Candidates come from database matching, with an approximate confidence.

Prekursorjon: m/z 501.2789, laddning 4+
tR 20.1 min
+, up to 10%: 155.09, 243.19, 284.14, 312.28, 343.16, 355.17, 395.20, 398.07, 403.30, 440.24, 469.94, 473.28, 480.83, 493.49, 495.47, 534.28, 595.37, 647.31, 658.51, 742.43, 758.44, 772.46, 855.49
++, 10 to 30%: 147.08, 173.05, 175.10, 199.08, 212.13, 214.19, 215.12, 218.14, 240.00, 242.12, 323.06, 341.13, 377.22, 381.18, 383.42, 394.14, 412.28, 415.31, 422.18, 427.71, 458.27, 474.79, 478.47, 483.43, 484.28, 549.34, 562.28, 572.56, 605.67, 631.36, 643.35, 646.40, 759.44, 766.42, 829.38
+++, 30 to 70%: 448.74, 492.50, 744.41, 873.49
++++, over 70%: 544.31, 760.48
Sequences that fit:
- SELEGLGPLK[Label:13C(6)15N(2)]PILEEFGR[Label:13C(6)15N(4)] [70%]
Ions assigned:
- b2-18, 199.08
- y2, 242.12
- b9^2, 448.74
- y13^2, 744.41
- y6, 760.48
- y14^2, 772.46
- y7-18, 855.49
- y7, 873.49

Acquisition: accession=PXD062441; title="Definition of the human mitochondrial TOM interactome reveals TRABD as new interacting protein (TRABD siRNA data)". The sample comes from Homo sapiens. Experimental condition: strain: HEK293 Flp-In T-REx; material: whole cell lysate; medium: SILAC DMEM high glucose with 10% dialyzed FBS; time: 72 h after siRNA transfection; silac mix: TRABD siRNA versus non-targeting siRNA. Proteolytic enzyme: trypsin. MS2 spectra: HCD, acquired on Orbitrap Ascend. Fragment tolerance: 0.5 m/z.